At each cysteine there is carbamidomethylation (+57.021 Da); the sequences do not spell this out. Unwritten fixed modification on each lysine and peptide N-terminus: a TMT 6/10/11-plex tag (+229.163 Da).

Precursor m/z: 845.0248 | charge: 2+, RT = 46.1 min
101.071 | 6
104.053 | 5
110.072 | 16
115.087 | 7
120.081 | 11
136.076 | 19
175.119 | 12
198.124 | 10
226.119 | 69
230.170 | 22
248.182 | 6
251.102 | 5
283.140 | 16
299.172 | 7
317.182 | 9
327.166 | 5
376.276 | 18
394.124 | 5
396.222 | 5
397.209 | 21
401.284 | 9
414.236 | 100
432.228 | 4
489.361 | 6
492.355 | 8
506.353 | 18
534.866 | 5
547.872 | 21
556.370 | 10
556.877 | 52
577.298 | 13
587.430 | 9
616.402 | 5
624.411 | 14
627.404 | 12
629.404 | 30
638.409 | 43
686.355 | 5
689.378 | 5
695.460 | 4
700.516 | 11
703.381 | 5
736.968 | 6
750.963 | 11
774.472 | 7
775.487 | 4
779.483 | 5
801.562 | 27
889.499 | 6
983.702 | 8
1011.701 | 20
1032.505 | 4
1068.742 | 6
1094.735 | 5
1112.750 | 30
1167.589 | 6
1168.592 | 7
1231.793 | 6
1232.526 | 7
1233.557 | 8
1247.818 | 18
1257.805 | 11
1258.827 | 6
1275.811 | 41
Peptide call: KLTPITYPQGL (prob. 99%)
Modified residues: only the fixed ones | Elemental formula: C74[13C]8H135N15[15N]2O20 | Error: +4.3 ppm | Cleavages seen: 9 of 10 | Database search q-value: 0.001 | Measured neutral mass: 1688.035 Da | Residues the ladder does not order: P4-I5
Fragment annotation: 414.236: y4, 226.119: int PQ, 556.877: b6 2+, 638.409: b7 2+, 1275.811: b7, 629.404: b7-H2O 2+, 1112.750: b6, 801.562: b3, 230.170: tag ion, 397.209: y4-NH3, 547.872: b6-H2O 2+, 1011.701: b5, 136.076: Y immonium, 506.353: b5 2+, 1247.818: a7, 283.140: int PQG, 577.298: y5, 1257.805: b7-H2O, 750.963: b9 2+, 700.516: b2, 198.124: int PQ-CO, 587.430: b1, 317.182: y3, 983.702: a5, 299.172: y3-H2O, 101.071: Q immonium, 1094.735: b6-H2O, 396.222: y4-H2O, 779.483: b10 2+

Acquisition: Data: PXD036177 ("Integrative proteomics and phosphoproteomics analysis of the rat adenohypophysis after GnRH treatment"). Organism of origin: Rattus norvegicus. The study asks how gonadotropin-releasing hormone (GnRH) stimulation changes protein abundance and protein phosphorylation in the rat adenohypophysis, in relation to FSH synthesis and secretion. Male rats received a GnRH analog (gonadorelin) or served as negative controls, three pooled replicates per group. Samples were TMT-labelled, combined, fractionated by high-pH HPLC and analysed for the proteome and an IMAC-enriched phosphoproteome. Sample details: material: adenohypophysis; multiplexed conditions: negative control and GnRH (gonadorelin) treated. Enzyme used for proteolysis: trypsin. Setup: Q Exactive HF, HCD.